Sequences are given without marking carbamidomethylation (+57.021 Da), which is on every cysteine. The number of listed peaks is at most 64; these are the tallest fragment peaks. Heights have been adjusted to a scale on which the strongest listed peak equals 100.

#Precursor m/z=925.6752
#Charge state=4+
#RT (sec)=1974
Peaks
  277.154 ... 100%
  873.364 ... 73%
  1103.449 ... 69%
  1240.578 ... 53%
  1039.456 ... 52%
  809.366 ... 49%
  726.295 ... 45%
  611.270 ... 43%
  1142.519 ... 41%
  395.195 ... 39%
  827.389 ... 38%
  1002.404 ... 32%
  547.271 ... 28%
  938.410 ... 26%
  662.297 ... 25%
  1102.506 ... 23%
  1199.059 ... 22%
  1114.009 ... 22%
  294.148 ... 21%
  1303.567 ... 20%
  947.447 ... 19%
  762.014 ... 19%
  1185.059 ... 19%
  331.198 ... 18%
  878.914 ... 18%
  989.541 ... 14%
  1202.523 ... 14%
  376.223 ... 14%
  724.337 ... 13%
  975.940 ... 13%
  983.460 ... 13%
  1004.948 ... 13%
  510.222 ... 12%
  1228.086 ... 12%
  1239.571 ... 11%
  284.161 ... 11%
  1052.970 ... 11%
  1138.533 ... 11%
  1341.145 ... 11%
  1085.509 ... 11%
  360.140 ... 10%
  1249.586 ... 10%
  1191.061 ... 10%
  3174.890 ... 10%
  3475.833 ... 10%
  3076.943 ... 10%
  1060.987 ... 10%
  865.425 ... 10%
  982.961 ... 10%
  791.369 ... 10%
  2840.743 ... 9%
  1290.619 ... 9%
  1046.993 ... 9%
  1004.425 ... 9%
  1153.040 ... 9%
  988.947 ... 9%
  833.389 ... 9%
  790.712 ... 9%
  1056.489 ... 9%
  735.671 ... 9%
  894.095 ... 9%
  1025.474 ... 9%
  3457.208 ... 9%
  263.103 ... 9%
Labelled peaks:
y2 +M[Oxidation]K: 294.148
y3 +T: 395.195
y4 +D: 510.222
y5 +T: 611.270
y6 +D: 726.295
y7 +F: 873.364
y8 +E: 1002.404
y9 +T: 1103.449
y10 +V: 1202.523
y11 +T: 1303.567
b2 +YL: 277.154
b3 +V: 376.223
b13^2: 878.914
b14^2 +H: 947.447
b15^2 +A: 982.961
b16^2 +F: 1056.489
b17^2 +D: 1114.009
b18^2 +G: 1142.519
b18^3: 762.014
b19^2 +I: 1199.059
b20^2 +T: 1249.586
b20^3: 833.389
b27^3: 1102.506
y3-CH4SO: 331.198
y5-CH4SO: 547.271
y6-CH4SO: 662.297
y7-CH4SO: 809.366
y8-CH4SO: 938.410
y9-CH4SO: 1039.456
y11-CH4SO: 1239.571
b20-H2O^2: 1240.578
FD internal: 263.103
b15^2 iso1: 983.460
Best candidate: YLVQQTWDHREYHHAFDGITVTEFDTDTM[Oxidation]K
Posterior probability: 0.99
Mods: oxidation on M29 | Elemental formula: C165H235N43O53S | Precursor mass error: -0.5 ppm | Intensity explained: 73% | Bond coverage: 18 of 29 | Protein match: Beta-xylosidase (xynB_2, C7GHZ8) | Protein's organism: Roseburia intestinalis | Measured neutral mass: 3698.672 Da | Order not fixed by the main ion series: Y1-L2, Q4-H13, M29-K30

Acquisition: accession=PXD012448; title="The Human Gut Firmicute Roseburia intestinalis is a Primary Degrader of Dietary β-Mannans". The sample was sourced from Roseburia intestinalis L1-82. Experimental condition: strain: L1-82; genome: PRJNA30005; medium: YCFA with 0.5% glucose; time: mid-exponential phase. The proteins were cleaved with trypsin. Instrument: Q Exactive, HCD.